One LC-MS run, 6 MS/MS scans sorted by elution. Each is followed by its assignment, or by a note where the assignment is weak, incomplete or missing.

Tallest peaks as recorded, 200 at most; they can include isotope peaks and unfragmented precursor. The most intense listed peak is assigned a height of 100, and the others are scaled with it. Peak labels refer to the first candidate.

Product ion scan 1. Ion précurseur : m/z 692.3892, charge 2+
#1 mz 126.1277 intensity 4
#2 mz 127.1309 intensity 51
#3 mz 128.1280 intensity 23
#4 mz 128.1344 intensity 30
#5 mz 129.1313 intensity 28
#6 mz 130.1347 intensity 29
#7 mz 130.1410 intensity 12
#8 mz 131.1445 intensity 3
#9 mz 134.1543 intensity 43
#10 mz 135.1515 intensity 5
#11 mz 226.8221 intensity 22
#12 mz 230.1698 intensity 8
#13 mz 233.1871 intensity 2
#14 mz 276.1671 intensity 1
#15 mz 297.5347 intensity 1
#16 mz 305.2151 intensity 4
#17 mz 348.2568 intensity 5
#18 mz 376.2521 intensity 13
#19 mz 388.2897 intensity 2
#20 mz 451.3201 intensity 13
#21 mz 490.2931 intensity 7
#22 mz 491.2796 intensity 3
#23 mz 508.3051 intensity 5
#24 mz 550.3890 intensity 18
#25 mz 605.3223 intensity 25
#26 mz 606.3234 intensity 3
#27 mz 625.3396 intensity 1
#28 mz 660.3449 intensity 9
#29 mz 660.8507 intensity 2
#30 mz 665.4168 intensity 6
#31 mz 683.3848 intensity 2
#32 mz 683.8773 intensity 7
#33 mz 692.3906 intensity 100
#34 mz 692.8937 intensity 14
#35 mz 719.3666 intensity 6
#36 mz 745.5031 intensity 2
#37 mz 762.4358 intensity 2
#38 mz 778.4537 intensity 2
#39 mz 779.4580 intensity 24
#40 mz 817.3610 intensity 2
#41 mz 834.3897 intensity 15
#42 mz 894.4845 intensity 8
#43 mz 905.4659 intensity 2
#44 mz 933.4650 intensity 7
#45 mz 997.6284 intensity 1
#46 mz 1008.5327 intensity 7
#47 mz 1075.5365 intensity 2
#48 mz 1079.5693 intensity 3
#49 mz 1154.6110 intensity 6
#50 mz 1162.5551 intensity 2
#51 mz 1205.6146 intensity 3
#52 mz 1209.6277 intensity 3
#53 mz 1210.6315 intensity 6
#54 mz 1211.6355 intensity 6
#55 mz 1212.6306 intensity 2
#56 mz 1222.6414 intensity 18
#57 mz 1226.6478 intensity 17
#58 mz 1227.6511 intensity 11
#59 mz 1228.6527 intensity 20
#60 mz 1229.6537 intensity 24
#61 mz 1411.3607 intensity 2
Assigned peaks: 451.3201 y_1, 550.3890 y_2, 665.4168 y_3, 779.4580 y_4, 894.4845 y_5, 1008.5327 y_6, 376.2521 b_1, 490.2931 b_2, 605.3223 b_3, 719.3666 b_4, 834.3897 b_5, 933.4650 b_6, 762.4358 y_4-NH3, 817.3610 b_5-NH3, 348.2568 a_1, 905.4659 a_6, 683.3848 precursor-H2O^2, 683.8773 precursor-NH3^2, 692.3906 precursor^2, 305.2151 intact tag, 126.1277 reporter ion, 127.1309 reporter ion, 128.1280 reporter ion, 128.1344 reporter ion, 129.1313 reporter ion, 130.1347 reporter ion, 130.1410 reporter ion, 131.1445 reporter ion, 134.1543 reporter ion, 135.1515 reporter ion, 606.3234 b_3 iso1, 692.8937 precursor^2 iso1
Candidate sequences:
- [TMTpro]-ANN[Deamidated]NDVK[TMTpro] 0.99
Share of listed intensity explained: 74%

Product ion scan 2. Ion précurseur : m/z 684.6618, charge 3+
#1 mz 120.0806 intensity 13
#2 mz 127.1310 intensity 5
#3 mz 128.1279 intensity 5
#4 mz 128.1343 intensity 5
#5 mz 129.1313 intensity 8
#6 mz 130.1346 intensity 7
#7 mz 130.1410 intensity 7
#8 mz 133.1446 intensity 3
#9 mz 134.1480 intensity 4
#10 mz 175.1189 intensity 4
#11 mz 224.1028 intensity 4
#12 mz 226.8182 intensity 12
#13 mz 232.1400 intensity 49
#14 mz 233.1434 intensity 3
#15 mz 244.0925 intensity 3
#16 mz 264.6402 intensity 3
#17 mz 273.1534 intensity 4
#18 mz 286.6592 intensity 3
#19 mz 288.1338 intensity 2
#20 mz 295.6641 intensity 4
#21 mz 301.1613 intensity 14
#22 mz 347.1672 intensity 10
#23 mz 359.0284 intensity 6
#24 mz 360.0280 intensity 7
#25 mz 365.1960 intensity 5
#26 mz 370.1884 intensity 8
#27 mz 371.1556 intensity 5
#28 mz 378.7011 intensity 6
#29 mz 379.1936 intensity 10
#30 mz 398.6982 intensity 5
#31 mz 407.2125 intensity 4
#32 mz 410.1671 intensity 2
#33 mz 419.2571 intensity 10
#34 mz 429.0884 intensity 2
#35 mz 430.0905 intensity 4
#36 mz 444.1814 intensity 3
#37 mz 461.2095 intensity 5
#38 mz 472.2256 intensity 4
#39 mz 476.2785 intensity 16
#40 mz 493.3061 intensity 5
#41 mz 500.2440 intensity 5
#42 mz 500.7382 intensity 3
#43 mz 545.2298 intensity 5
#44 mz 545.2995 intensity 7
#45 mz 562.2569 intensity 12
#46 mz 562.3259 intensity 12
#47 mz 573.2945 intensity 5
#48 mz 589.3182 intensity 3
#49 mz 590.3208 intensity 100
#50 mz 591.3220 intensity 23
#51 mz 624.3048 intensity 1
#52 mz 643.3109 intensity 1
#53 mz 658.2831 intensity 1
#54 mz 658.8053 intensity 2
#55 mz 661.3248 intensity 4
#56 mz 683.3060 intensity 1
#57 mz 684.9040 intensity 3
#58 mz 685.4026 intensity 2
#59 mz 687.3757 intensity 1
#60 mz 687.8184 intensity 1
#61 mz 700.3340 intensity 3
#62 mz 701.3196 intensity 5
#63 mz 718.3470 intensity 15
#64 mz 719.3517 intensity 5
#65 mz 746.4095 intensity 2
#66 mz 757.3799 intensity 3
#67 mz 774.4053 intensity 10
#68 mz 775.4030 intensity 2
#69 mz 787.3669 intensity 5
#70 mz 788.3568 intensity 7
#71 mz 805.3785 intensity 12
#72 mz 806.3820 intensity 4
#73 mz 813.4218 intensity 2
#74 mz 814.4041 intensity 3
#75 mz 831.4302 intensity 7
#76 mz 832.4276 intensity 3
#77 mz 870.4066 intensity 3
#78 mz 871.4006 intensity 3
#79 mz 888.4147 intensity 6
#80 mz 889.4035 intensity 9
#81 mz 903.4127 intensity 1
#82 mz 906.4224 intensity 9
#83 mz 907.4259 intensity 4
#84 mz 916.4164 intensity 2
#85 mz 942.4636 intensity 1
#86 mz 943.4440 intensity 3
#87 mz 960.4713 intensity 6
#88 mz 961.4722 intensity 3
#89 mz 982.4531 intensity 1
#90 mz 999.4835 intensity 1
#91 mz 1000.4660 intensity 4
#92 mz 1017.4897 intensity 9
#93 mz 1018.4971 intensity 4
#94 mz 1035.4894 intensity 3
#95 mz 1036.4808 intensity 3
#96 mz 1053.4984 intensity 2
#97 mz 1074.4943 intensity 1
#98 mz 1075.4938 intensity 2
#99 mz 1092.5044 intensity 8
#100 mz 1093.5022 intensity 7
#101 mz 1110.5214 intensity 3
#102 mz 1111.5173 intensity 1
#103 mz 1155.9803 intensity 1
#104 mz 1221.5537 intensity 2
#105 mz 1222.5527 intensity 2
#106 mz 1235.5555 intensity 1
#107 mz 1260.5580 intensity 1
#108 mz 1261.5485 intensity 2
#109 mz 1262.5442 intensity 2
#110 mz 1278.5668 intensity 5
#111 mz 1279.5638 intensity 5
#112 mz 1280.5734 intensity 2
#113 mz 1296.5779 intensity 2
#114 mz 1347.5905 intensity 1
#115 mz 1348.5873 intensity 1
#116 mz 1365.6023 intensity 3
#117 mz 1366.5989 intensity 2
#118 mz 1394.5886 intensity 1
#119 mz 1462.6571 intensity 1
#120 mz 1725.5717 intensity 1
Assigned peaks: 175.1189 y_1, 232.1400 y_2, 643.3109 y_6, 700.3340 y_7, 787.3669 y_8, 888.4147 y_9, 1035.4894 y_10, 1092.5044 y_11, 1221.5537 y_12, 1278.5668 y_13, 1365.6023 y_14, 1462.6571 y_15, 419.2571 b_1, 476.2785 b_2, 590.3208 b_3, 687.3757 b_4, 774.4053 b_5, 831.4302 b_6, 960.4713 b_7, 1017.4897 b_8, 870.4066 y_9-H2O, 1074.4943 y_11-H2O, 1260.5580 y_13-H2O, 1261.5485 y_13-NH3, 1347.5905 y_14-H2O, 573.2945 b_3-NH3, 757.3799 b_5-NH3, 813.4218 b_6-H2O, 814.4041 b_6-NH3, 942.4636 b_7-H2O, 943.4440 b_7-NH3, 999.4835 b_8-H2O, 1000.4660 b_8-NH3, 562.3259 a_3, 746.4095 a_5, 244.0925 int. GEG, 371.1556 int. PSGE, 120.0806 immonium F, 127.1310 reporter ion, 128.1279 reporter ion, 128.1343 reporter ion, 129.1313 reporter ion, 130.1346 reporter ion, 130.1410 reporter ion, 133.1446 reporter ion, 134.1480 reporter ion, 233.1434 y_2 iso1, 591.3220 b_3 iso1, 775.4030 b_5 iso1, 832.4276 b_6 iso1, 961.4722 b_7 iso1, 1018.4971 b_8 iso1, 1075.4938 y_11-H2O iso1, 1093.5022 y_11 iso1, 1222.5527 y_12 iso1, 1262.5442 y_13-NH3 iso1, 1279.5638 y_13 iso1, 1280.5734 y_13 iso2, 1348.5873 y_14-H2O iso1, 1366.5989 y_14 iso1
Candidate sequences:
- [TMTpro]-NGNPSGEGFTSGVTN[Ammonia-loss]NGR 0.35
- [TMTpro]-NGNPSGEGFTSGVTNN[Ammonia-loss]GR 0.35
- something unlisted 0.30

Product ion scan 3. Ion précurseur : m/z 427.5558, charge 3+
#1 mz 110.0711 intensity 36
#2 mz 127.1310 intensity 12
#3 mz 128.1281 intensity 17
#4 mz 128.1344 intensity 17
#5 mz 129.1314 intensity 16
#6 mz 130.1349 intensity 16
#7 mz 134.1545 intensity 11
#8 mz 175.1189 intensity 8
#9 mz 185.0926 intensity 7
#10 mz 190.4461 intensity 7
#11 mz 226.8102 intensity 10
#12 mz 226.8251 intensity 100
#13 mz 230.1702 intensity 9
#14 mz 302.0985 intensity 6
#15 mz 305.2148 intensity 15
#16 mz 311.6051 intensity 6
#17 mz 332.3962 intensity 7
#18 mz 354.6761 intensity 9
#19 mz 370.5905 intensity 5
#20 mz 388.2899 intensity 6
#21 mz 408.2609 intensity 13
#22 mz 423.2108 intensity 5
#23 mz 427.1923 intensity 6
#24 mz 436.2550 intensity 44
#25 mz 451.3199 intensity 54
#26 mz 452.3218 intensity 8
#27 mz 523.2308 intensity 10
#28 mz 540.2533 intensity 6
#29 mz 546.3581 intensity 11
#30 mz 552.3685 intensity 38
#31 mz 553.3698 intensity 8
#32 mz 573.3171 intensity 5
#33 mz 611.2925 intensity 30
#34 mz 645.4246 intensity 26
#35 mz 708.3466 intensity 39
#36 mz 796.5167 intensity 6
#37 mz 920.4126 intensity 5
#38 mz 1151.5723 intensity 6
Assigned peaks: 175.1189 y_1, 540.2533 y_3, 611.2925 y_4, 708.3466 y_5, 354.6761 y_5^2, 423.2108 y_6^2, 436.2550 b_1, 573.3171 b_2, 523.2308 y_3-NH3, 408.2609 a_1, 110.0711 immonium H, 305.2148 intact tag, 127.1310 reporter ion, 128.1281 reporter ion, 128.1344 reporter ion, 129.1314 reporter ion, 130.1349 reporter ion, 134.1545 reporter ion
Candidate sequences:
- [TMTpro]-MHPAW[Dioxidation]FR 0.90
Share of listed intensity explained: 48%

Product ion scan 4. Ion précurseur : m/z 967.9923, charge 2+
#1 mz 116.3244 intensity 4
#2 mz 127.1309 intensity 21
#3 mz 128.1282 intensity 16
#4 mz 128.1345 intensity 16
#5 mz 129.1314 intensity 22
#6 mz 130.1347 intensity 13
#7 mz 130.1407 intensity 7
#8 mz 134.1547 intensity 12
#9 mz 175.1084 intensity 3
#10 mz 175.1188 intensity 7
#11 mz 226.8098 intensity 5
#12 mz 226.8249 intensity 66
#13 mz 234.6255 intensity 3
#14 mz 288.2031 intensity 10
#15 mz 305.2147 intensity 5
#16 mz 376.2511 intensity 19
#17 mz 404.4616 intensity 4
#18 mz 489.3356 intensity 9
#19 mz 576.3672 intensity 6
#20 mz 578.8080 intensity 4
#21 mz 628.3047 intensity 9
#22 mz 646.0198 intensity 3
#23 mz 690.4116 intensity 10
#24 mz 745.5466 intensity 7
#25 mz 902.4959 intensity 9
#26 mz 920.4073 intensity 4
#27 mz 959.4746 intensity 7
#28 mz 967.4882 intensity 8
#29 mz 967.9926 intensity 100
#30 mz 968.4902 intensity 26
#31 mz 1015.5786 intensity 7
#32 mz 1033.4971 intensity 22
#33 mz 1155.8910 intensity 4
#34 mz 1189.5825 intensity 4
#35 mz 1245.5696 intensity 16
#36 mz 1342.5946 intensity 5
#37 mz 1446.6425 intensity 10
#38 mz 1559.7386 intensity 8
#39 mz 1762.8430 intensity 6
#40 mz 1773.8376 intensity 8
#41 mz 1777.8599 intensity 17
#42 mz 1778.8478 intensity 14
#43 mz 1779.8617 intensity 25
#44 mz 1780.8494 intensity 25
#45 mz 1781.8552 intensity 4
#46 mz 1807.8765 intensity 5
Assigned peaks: 175.1188 y_1, 288.2031 y_2, 628.3047 y_6, 920.4073 y_8, 1033.4971 y_9, 1245.5696 y_11, 1446.6425 y_13, 1559.7386 y_14, 376.2511 b_1, 489.3356 b_2, 576.3672 b_3, 690.4116 b_4, 902.4959 b_6, 1015.5786 b_7, 1342.5946 y_12-NH3, 959.4746 precursor-NH3^2, 967.9926 precursor^2, 305.2147 intact tag, 127.1309 reporter ion, 128.1282 reporter ion, 128.1345 reporter ion, 129.1314 reporter ion, 130.1347 reporter ion, 130.1407 reporter ion, 134.1547 reporter ion, 968.4902 precursor^2 iso1
Candidate sequences:
- [TMTpro]-ALSNPDLYEGD[Dehydrated]GELR 0.60
- [TMTpro]-ALSNPDLYEGDGE[Dehydrated]LR 0.25
- something unlisted 0.15

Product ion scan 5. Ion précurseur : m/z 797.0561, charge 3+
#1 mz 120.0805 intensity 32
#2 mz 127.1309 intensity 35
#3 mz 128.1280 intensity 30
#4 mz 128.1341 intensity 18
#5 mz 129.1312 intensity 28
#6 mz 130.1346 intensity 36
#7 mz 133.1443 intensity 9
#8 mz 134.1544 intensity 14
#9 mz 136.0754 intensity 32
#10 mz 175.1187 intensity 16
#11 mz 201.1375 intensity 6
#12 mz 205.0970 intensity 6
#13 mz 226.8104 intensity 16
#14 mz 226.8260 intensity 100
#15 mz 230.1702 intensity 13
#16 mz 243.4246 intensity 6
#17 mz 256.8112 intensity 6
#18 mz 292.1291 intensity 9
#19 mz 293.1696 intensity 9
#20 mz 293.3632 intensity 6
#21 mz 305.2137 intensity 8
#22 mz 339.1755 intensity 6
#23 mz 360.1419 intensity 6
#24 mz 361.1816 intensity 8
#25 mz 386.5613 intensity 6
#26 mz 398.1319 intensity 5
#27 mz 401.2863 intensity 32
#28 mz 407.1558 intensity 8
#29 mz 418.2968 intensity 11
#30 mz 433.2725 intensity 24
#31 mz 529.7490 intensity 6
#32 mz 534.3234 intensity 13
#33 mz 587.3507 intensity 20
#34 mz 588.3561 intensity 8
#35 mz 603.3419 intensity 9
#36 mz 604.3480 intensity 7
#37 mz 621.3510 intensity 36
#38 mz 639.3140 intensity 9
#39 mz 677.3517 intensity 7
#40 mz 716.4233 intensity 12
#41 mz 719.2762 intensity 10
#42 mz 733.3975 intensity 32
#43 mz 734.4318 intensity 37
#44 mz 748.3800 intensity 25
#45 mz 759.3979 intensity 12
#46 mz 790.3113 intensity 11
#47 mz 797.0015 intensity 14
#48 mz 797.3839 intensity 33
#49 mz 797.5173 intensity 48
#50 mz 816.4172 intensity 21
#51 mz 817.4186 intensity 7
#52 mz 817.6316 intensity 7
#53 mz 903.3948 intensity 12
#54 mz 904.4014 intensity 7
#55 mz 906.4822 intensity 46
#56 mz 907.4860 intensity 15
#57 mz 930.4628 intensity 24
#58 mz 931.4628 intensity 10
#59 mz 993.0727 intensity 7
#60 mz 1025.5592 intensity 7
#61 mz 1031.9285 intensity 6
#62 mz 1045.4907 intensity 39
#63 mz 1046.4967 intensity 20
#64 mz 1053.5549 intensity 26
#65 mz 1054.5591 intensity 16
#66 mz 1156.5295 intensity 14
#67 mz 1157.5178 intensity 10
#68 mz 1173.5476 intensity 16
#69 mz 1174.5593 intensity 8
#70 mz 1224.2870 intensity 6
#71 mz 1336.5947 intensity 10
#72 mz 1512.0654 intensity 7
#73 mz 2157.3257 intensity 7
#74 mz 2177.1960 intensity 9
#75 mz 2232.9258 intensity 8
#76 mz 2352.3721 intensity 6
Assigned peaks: 175.1187 y_1, 401.2863 y_3, 587.3507 y_5, 759.3979 y_7, 816.4172 y_8, 930.4628 y_9, 1045.4907 y_10, 1173.5476 y_11, 433.2725 b_1, 534.3234 b_2, 621.3510 b_3, 734.4318 b_4, 906.4822 b_6, 1053.5549 b_7, 1156.5295 y_11-NH3, 603.3419 b_3-H2O, 716.4233 b_4-H2O, 1025.5592 a_7, 205.0970 int. GF, 292.1291 int. YQ, 407.1558 int. YQD, 120.0805 immonium F, 136.0754 immonium Y, 305.2137 intact tag, 127.1309 reporter ion, 128.1280 reporter ion, 128.1341 reporter ion, 129.1312 reporter ion, 130.1346 reporter ion, 133.1443 reporter ion, 134.1544 reporter ion, 588.3561 y_5 iso1, 604.3480 b_3-H2O iso1, 817.4186 y_8 iso1, 907.4860 b_6 iso1, 931.4628 y_9 iso1, 1046.4967 y_10 iso1, 1054.5591 b_7 iso1, 1174.5593 y_11 iso1
Candidate sequences:
- [TMTpro]-QTSLN[Deamidated]GFYQDNGGDADLLR 0.90
Share of listed intensity explained: 60%

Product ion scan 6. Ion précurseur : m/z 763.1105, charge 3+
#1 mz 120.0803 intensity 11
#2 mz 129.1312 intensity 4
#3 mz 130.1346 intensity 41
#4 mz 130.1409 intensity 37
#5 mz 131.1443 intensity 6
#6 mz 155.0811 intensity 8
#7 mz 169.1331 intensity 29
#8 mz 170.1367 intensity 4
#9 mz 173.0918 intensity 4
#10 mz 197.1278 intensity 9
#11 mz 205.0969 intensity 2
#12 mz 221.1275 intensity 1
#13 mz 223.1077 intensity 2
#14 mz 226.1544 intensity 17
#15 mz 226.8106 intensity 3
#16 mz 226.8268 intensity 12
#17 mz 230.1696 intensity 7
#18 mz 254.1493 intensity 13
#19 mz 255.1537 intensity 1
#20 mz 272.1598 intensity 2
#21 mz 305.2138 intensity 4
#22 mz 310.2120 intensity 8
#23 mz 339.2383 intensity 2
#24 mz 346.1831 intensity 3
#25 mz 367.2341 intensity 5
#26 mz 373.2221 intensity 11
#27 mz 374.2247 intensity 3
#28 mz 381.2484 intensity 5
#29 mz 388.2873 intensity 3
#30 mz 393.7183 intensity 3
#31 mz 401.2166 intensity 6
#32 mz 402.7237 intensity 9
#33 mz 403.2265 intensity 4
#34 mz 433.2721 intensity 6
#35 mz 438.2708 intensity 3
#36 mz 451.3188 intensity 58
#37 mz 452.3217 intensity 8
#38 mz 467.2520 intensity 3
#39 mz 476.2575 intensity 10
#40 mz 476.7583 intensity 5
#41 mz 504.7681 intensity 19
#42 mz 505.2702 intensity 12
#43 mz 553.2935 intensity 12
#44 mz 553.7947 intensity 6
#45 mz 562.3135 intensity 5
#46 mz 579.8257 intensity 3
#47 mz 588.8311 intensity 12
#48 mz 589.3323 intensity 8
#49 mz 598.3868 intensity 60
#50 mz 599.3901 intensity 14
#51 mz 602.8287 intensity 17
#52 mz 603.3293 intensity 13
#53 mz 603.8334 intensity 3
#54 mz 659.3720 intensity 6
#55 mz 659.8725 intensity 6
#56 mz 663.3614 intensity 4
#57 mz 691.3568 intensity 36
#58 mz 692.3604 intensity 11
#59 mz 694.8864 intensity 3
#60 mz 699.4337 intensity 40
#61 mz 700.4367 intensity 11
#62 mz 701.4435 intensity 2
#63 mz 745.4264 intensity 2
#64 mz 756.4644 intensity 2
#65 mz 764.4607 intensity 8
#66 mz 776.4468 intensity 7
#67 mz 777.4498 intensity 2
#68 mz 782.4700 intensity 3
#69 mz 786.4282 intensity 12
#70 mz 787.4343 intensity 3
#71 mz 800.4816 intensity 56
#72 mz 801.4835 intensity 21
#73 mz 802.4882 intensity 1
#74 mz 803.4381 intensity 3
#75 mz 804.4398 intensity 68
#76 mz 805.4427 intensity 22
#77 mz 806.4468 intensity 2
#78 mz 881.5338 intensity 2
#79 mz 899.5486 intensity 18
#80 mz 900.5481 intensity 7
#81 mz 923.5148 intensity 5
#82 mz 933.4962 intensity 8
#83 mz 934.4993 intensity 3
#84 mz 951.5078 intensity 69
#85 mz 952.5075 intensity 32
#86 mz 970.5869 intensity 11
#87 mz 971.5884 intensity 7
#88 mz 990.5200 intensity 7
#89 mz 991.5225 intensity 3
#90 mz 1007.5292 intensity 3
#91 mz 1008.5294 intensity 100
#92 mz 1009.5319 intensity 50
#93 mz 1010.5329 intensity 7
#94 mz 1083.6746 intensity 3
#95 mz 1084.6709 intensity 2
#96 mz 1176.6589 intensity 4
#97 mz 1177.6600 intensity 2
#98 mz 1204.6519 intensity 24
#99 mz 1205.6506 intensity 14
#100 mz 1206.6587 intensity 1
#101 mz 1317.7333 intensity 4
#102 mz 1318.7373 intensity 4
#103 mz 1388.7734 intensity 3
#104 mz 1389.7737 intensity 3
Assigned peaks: 451.3188 y_1, 598.3868 y_2, 699.4337 y_3, 800.4816 y_4, 899.5486 y_5, 970.5869 y_6, 1083.6746 y_7, 433.2721 b_1, 562.3135 b_2, 691.3568 b_3, 804.4398 b_4, 951.5078 b_5, 1008.5294 b_6, 1204.6519 b_8, 1317.7333 b_9, 1388.7734 b_10, 782.4700 y_4-H2O, 881.5338 y_5-H2O, 786.4282 b_4-H2O, 933.4962 b_5-H2O, 990.5200 b_6-H2O, 663.3614 a_3, 776.4468 a_4, 923.5148 a_5, 1176.6589 a_8, 155.0811 int. GP, 169.1331 int. PV-CO, 197.1278 int. PV, 205.0969 int. FG, 254.1493 int. GPV, 272.1598 int. AVT, 310.2120 int. PVL, 367.2341 int. GPVL, 381.2484 int. PVLA, 401.2166 int. FGPV, 120.0803 immonium F, 305.2138 intact tag, 129.1312 reporter ion, 130.1346 reporter ion, 130.1409 reporter ion, 131.1443 reporter ion, 170.1367 int. PV-CO iso1, 255.1537 int. GPV iso1, 452.3217 y_1 iso1, 599.3901 y_2 iso1, 692.3604 b_3 iso1, 700.4367 y_3 iso1, 701.4435 y_3 iso2, 777.4498 a_4 iso1, 787.4343 b_4-H2O iso1, 801.4835 y_4 iso1, 802.4882 y_4 iso2, 805.4427 b_4 iso1, 806.4468 b_4 iso2, 900.5481 y_5 iso1, 934.4993 b_5-H2O iso1, 952.5075 b_5 iso1, 971.5884 y_6 iso1, 991.5225 b_6-H2O iso1, 1009.5319 b_6 iso1, 1010.5329 b_6 iso2, 1084.6709 y_7 iso1, 1177.6600 a_8 iso1, 1205.6506 b_8 iso1, 1206.6587 b_8 iso2, 1318.7373 b_9 iso1, 1389.7737 b_10 iso1
Candidate sequences:
- [TMTpro]-QEEIFGPVLAVTTFK[TMTpro] 0.99
Share of listed intensity explained: 81%
Cleavage: one end was not made by the enzyme

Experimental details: Proteins were digested with trypsin. The instrument used was Orbitrap Fusion Lumos.